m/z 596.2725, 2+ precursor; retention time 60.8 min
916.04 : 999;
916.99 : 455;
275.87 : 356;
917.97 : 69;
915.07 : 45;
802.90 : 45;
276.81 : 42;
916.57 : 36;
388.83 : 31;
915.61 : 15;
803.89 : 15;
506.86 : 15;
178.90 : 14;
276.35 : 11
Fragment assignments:
178.90 → y1
275.87 → y2
388.83 → y3
916.04 → b5
Sequences that fit: {"[+229.1629]-SC[+57.0215]YYLPC[+57.0215]": "90%"}
Elemental formula: C50[13C]4H79N10[15N]O15S2 | Calculated mass: 1190.5303 Da | Bonds covered: 3 of 6 | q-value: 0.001 | From protein: Metalloproteinase inhibitor 3 (TIMP3, P35625) | Location: 149-155 | Measured neutral mass: 1190.530 Da | Cleavage: one end was not made by the enzyme | Order not fixed by the main ion series: S1-Y4

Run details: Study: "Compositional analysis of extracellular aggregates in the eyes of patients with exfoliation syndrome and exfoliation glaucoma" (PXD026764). The sample comes from Homo sapiens. Sample details: material: lens capsule; fraction: 23% acetonitrile elution step. The digesting enzyme was trypsin. Acquired on Orbitrap Fusion with CID. MS2 resolution: low (0.5 m/z tolerance).